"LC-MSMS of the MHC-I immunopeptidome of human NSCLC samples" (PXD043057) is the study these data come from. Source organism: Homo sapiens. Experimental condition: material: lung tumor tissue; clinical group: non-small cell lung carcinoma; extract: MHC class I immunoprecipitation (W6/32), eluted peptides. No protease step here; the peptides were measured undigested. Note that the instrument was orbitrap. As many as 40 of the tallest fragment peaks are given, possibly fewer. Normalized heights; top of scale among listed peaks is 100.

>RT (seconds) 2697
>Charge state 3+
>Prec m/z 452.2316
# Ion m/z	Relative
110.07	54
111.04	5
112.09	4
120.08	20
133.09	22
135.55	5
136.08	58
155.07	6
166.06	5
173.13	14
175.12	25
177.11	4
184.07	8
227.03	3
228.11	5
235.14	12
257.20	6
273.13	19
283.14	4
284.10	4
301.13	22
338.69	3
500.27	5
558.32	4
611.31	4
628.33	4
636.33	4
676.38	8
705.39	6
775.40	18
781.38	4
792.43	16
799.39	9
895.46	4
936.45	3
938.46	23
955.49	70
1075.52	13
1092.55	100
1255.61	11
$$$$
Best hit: VYHYFQWRR
Match confidence: 0.99
Next best: -
Molecular formula: C66H87N19O13 | Explained intensity: 77% | Backbone bonds with an ion: 5 of 8 | Protein match: Cytochrome c oxidase assembly protein COX14 (COX14, Q96I36) | Organism: Homo sapiens | Precursor neutral mass: 1353.673 Da | Order not shown by the fragments: F5-R8
Ion assignments: 110.07 is immonium H, 112.09 is immonium R-NH3, 120.08 is immonium F, 136.08 is immonium Y, 175.12 is y1, 235.14 is a2, 273.13 is int(YH-CO), 301.13 is int(YH), 500.27 is y3-NH3, 628.33 is y4-NH3, 775.40 is y5-NH3, 792.43 is y5, 938.46 is y6-NH3, 955.49 is y6, 1075.52 is y7-NH3, 1092.55 is y7, 1255.61 is y8